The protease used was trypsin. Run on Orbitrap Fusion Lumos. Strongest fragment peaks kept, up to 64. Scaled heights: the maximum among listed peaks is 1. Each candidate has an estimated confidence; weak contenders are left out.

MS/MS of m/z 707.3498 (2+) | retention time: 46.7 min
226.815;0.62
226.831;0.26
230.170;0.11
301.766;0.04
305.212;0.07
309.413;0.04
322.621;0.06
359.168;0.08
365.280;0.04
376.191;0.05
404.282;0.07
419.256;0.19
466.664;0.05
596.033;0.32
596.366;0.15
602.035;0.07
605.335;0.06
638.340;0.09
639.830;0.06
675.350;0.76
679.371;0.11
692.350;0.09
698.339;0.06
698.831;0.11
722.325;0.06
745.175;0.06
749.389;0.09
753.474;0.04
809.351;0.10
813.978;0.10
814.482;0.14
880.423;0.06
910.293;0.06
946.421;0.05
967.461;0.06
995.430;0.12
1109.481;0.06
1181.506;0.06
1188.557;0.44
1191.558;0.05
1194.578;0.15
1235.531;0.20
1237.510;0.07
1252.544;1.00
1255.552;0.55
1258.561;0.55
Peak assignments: 376.19 [y4] | 722.33 [y8] | 809.35 [y9 +S] | 995.43 [y10 +W] | 419.26 [b1 +(tmtpro)-N] | 605.34 [b2 +W] | 749.39 [b4 +SG] | 880.42 [b5 +M] | 967.46 [b6 +S] | 359.17 [y4-NH3] | 675.35 [b3-NH3] | 698.34 [parent-H2O 2+] | 698.83 [parent-NH3 2+] | 305.21 [cleaved tag]
Matches: {"(tmtpro)-NWSGMSASGGR": 0.99}
Calculated monoisotopic mass: 1412.6791 Da
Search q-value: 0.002
Measured neutral mass: 1412.685 Da